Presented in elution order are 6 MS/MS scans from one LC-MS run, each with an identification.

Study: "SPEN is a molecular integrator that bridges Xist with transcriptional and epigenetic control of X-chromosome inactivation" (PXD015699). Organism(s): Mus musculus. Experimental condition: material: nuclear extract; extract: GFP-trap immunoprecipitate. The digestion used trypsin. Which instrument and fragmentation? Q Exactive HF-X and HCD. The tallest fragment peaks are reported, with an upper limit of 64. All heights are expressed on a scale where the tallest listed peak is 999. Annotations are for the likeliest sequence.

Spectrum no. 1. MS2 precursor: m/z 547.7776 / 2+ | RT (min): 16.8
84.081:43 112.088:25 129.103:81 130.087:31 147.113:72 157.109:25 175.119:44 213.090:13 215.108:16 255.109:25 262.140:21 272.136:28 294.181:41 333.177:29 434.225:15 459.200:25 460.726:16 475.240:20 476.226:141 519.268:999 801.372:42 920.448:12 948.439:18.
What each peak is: y1 = 147.113 | y2 = 294.181 | b6 = 801.372 | b7 = 948.439 | y1-H2O = 129.103 | y1-NH3 = 130.087 | a7 = 920.448 | immonium K-NH3 = 84.081 | immonium R-NH3 = 112.088
Possible peptides:
1. KEREEEFK, probability 0.90
Backbone bonds with an ion: 2 of 7 | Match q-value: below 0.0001 | Residues the ladder does not order: K1-E6

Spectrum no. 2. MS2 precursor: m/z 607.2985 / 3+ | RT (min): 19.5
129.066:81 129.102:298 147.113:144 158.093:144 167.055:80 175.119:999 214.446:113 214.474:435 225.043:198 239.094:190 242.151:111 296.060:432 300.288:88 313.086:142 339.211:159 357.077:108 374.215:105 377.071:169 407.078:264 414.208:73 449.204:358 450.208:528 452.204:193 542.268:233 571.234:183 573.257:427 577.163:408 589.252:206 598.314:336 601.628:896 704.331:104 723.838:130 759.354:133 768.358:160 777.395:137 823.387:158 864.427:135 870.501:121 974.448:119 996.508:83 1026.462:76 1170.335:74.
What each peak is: y1 = 175.119 | y3 = 374.215 | y6 = 777.395 | y7 = 864.427 | y11 2+ = 704.331 | y12 2+ = 768.358 | b4 = 542.268 | b6 2+ = 414.208 | b11 2+ = 723.838 | b12 2+ = 759.354 | b13 2+ = 823.387 | y1-NH3 = 158.093 | b8-NH3 = 1026.462 | precursor-NH3 3+ = 601.628
Possible peptides:
1. QRQEERESFQQAQR, probability 0.99
Backbone bonds with an ion: 9 of 13 | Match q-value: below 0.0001 | Residues the ladder does not order: Q1-R2, E5-R6, F9-Q11

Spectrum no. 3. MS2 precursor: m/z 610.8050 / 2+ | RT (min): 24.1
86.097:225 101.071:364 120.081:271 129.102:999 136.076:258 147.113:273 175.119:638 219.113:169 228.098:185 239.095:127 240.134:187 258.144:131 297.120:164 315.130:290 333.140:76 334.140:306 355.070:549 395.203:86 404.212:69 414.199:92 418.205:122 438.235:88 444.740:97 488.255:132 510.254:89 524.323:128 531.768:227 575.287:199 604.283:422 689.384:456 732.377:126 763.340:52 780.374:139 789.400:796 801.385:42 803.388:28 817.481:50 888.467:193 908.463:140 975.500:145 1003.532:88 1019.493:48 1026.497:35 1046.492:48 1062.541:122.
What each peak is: y1 = 175.119 | y3 = 418.205 | y4 = 604.283 | y5 = 732.377 | y6 = 789.400 | y6 2+ = 395.203 | y7 = 888.467 | y7 2+ = 444.740 | y8 = 975.500 | y8 2+ = 488.255 | y9 = 1062.541 | y9 2+ = 531.768 | y10 2+ = 575.287 | b4 = 333.140 | b10 = 1046.492 | b3-H2O = 228.098 | b4-H2O = 315.130 | b5-H2O = 414.199 | immonium Q = 101.071
Possible peptides:
1. ASSSVGKWQDR, probability 0.99
Backbone bonds with an ion: 9 of 10 | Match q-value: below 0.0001 | Residues the ladder does not order: Q9-D10

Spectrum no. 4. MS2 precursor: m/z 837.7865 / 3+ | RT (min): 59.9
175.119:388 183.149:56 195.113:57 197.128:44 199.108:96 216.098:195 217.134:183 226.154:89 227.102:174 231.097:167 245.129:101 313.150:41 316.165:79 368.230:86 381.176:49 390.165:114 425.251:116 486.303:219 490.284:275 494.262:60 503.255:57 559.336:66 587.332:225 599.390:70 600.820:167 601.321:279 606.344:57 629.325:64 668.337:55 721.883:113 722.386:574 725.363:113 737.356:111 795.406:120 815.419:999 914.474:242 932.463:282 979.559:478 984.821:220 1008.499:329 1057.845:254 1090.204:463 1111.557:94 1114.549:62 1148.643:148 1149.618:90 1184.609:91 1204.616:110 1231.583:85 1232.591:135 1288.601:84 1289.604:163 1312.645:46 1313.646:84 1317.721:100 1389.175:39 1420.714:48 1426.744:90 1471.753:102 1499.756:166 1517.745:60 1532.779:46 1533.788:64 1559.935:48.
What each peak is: y4 = 486.303 | y5 = 599.390 | y9 = 979.559 | y9 2+ = 490.284 | y14 = 1559.935 | y20 2+ = 1148.643 | b2 = 216.098 | b3 = 313.150 | b13 = 1532.779 | b14 2+ = 815.419 | internal PPAD = 381.176 | internal PEY = 390.165 | internal PPADI = 494.262 | internal PEYIYA = 737.356 | b13 isotope = 1533.788
Possible peptides:
1. TNPEYIYAPLKEIPPADIPKNK, probability 0.90
Backbone bonds with an ion: 7 of 21 | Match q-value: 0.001 | Residues the ladder does not order: T1-N2, E4-A8, P9-I13, P15-D17, P19-K22

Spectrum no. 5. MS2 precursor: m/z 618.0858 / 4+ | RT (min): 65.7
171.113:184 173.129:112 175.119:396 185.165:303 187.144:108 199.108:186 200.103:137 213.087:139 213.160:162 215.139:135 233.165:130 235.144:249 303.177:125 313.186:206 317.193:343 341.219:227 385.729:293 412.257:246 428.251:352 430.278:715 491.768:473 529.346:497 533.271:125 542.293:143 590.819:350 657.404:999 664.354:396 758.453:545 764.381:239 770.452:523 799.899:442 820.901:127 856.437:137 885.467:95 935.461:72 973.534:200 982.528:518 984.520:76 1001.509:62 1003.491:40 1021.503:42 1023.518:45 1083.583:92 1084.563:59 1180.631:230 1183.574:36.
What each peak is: y1 = 175.119 | y3 = 317.193 | y4 = 430.278 | y5 = 529.346 | y7 = 657.404 | y8 = 758.453 | b14 2+ = 764.381 | b15 2+ = 799.899 | b16 2+ = 856.437 | internal AV = 171.113 | internal LT-CO = 187.144 | internal DP = 213.087 | internal LT = 215.139
Possible peptides:
1. LRGKEDPWNSISSGALTGAVLAAR, probability 0.90
Backbone bonds with an ion: 8 of 23 | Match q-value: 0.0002 | Residues the ladder does not order: L1-G14, G18-A19
Apparently also in the isolation window: LVQAIFPTPDPAALKDR, charge 3, m/z 618.02; its peaks: b2 = 213.160 | b3 = 341.219 | b4 = 412.257 | y7 = 770.452 | y9 = 982.528 | y10 = 1083.583 | y11 = 1180.631

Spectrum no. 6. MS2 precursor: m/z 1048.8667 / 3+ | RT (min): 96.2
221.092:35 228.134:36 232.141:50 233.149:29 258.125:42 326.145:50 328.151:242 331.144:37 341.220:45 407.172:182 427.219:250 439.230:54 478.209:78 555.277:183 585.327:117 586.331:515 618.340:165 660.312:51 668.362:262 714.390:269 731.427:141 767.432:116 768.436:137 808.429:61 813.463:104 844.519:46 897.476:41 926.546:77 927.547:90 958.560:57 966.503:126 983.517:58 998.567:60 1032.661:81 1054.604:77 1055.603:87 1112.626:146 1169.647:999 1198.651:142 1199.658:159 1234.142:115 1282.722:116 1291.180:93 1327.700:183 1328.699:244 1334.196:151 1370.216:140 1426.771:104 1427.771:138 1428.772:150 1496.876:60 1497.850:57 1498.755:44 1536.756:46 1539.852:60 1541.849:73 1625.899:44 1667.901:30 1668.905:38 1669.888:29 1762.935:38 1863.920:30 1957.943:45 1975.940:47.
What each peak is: y2 = 232.141 | y6 = 618.340 | y7 = 731.427 | y8 = 844.519 | y9 = 958.560 | y11 = 1169.647 | y11 2+ = 585.327 | y12 = 1282.722 | y14 = 1496.876 | y15 = 1625.899 | y15 2+ = 813.463 | y23 2+ = 1234.142 | y25 2+ = 1334.196 | b2 = 221.092 | b3 = 407.172 | b4 = 478.209 | b18 = 1975.940 | y7-NH3 = 714.390 | b6-H2O = 660.312 | b18-H2O = 1957.943 | internal PNN = 326.145 | internal NLI = 341.220 | internal IPNN = 439.230
Possible peptides:
1. GYWASLDASTQTTHELTIPNNLIGCIIGR, probability 0.99
Backbone bonds with an ion: 13 of 28 | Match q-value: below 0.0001 | Residues the ladder does not order: G1-Y2, S5-L6, D7-H14, L16-T17, P19-N20, G24-I27, G28-R29